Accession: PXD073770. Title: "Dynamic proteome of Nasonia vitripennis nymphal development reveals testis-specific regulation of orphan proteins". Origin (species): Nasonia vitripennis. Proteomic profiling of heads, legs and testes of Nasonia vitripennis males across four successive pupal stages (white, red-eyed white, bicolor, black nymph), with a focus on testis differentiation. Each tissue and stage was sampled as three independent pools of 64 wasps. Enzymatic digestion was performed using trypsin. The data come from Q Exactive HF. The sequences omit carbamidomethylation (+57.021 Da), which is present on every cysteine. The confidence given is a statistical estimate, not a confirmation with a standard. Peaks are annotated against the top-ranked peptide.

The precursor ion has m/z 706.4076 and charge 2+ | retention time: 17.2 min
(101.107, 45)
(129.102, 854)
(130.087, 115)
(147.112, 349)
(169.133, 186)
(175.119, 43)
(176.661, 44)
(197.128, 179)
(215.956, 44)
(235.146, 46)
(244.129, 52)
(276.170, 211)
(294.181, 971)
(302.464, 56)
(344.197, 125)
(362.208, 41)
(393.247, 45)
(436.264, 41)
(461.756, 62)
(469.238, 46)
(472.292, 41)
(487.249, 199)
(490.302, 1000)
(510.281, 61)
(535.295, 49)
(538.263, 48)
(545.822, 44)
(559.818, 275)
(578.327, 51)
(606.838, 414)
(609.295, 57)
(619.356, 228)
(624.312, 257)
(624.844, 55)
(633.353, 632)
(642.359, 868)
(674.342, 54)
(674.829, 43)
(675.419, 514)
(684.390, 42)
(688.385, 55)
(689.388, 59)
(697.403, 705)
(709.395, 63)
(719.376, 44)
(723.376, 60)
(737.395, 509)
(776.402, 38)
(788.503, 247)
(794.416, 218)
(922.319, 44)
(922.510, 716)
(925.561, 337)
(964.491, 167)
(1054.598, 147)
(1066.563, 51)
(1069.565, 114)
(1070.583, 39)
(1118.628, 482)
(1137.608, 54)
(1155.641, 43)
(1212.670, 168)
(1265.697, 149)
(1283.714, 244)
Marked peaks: 101.107 -> a1; 129.102 -> y1-H2O; 130.087 -> y1-NH3; 147.112 -> y1; 169.133 -> internal PV-CO; 197.128 -> internal PV; 276.170 -> y2-H2O; 294.181 -> y2; 344.197 -> internal PVF; 393.247 -> y3; 436.264 -> internal HLGK; 461.756 -> b9++; 469.238 -> b5-H2O; 472.292 -> y4-H2O; 487.249 -> b5; 490.302 -> y4; 510.281 -> b10++; 559.818 -> b11++; 578.327 -> y10++; 606.838 -> y11++; 624.312 -> b6; 624.844 -> b12-NH3++; 633.353 -> b12++; 642.359 -> y12++; 675.419 -> y6; 697.403 -> parent-H2O++; 709.395 -> a7; 719.376 -> b7-H2O; 737.395 -> b7; 776.402 -> b8-H2O; 788.503 -> y7; 794.416 -> b8; 922.510 -> b9; 925.561 -> y8; 1054.598 -> y9; 1118.628 -> b11; 1155.641 -> y10; 1212.670 -> y11; 1265.697 -> b12; 1283.714 -> y12
Possible sequences:
#1 KAGTEHLGKPVFK (confidence 0.99)
PTMs: none
Chemical formula: C65H106N18O17
Theoretical neutral mass: 1410.7983 Da
Explained intensity: 88%
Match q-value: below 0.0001
Protein: Succinate--CoA ligase [ADP/GDP-forming] subunit alpha, mitochondrial (A0A7M7IVN7)
Position in protein: 75-87
Protein's organism: Nasonia vitripennis
Precursor neutral mass: 1410.801 Da